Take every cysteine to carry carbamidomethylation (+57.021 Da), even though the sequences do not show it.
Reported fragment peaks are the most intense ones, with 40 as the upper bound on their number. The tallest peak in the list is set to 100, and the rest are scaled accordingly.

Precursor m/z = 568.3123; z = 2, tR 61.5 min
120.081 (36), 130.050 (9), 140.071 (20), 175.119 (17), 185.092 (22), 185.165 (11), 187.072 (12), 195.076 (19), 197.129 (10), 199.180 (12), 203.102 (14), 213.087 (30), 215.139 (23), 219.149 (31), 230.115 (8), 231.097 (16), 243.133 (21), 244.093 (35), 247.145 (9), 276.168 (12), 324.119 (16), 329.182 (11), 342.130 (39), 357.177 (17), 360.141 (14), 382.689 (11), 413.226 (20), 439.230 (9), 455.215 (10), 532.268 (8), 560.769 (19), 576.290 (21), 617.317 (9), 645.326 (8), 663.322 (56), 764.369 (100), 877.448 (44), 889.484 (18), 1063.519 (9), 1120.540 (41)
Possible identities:
* FVEMIQQIK - possible
* EVARRYWR - unlikely
Peak identities, taking the likeliest candidate: {"imm F": 120.081, "a2": 219.149, "b2": 247.145, "y7": 889.484}
Likely interfering peptide: ETELLGGELTSYHTR, 3+, precursor 569.28. Ions: y1 175.119, b2 231.097, y2 276.168, b3 360.141, y3 413.226, y4 576.290, y5 663.322, y6 764.369, y7 877.448, y9 1063.519, y10 1120.540

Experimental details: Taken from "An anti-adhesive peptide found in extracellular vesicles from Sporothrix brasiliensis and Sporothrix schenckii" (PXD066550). The sample analysed here came from Sporothrix sp. Peptides were produced with trypsin as the protease. The peptide ions were fragmented by HCD; the mass spectrometer was Orbitrap Exploris 480.